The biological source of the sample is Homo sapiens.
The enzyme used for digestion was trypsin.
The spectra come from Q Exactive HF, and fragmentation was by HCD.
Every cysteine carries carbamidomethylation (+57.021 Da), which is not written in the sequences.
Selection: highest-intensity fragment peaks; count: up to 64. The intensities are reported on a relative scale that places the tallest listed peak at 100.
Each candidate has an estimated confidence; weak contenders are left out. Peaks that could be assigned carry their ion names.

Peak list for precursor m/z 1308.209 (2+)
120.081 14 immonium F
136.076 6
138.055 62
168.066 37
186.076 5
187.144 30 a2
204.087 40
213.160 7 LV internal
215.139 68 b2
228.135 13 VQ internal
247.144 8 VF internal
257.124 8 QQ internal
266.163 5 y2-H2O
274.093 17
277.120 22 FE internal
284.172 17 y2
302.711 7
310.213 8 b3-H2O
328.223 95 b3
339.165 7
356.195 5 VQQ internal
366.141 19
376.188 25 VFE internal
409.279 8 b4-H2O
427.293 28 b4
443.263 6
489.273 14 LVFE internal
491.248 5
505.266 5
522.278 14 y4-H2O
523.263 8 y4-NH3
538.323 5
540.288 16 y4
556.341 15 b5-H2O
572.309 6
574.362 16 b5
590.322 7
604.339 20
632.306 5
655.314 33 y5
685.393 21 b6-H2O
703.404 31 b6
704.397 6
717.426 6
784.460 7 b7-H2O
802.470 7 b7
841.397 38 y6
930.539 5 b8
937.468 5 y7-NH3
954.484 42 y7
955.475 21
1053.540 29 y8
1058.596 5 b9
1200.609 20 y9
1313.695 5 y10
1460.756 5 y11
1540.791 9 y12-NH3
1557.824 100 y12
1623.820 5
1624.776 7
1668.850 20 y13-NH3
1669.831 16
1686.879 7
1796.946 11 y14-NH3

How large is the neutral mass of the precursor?
2614.403 Da; that is (m/z − 1.00728) times 2.

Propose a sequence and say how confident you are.
#1 TLLVFEVQQPFLFVLWDQQHK, secure, 99%

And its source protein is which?
Plasma protease C1 inhibitor (SERPING1, P05155), residues 467 to 487.